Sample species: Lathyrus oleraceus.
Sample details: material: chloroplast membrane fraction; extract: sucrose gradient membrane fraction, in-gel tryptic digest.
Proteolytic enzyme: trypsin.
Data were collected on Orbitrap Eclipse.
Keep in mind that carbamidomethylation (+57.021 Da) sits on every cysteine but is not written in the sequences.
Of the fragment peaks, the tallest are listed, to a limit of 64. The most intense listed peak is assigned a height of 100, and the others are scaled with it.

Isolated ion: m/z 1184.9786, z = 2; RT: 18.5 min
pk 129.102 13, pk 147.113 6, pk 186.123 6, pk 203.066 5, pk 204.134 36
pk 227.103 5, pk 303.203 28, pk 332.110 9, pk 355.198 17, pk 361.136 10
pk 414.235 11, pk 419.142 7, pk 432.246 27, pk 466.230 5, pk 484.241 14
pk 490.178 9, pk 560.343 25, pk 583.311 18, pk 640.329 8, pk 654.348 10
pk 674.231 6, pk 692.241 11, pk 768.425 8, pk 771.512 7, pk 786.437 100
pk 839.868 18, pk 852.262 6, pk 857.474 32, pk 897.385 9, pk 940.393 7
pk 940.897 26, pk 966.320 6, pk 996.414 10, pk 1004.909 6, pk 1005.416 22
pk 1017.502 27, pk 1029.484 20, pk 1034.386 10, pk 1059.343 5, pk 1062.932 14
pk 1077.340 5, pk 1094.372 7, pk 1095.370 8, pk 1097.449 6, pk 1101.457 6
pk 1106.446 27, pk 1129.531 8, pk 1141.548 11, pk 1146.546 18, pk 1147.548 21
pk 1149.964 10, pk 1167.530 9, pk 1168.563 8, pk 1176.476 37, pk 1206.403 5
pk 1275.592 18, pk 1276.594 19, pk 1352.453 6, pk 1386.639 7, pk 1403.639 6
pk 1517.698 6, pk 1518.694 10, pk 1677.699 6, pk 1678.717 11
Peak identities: y1 = 147.113; y2 = 204.134; y3 = 303.203; y4 = 432.246; y5 = 560.343; y7 = 786.437; y8 = 857.474; y9 = 1017.502; y10 = 1146.546; y11 = 1275.592; y12 = 1403.639; y13 = 1517.698; y16^2 = 940.393; y17^2 = 1004.909; b4 = 361.136; b5 = 490.178; b7 = 692.241; b8 = 852.262; b9 = 966.320; b10 = 1094.372; b12 = 1352.453; y1-H2O = 129.102; y2-H2O = 186.123; y4-H2O = 414.235; y7-H2O = 768.425; y10-NH3 = 1129.531; b7-H2O = 674.231; b10-NH3 = 1077.340; precursor-NH3^2 = 1176.476; int SD = 203.066; int PE = 227.103; int SDE = 332.110; int PEK = 355.198; int SSDE = 419.142; int PEKE = 484.241; int PEKEV = 583.311; int PEKEVG = 640.329; b10+i = 1095.370; y10+i = 1147.548; y11+i = 1276.594; y13+i = 1518.694
Sequence: ASSDESDCNQEECAPEKEVGK (prob. 99%)
PTMs: only the fixed ones; Formula: C91H145N27O43S2; Theoretical neutral mass: 2367.9431 Da; Precursor error: -0.2 ppm; Explained intensity: 71%; Bond coverage: 15 of 20; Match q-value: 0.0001; Protein match: Uncharacterized protein (KIW84_056192, A0A9D4WYN2); Residues whose order the peaks leave open: A1-D4, S6-D7, P15-E16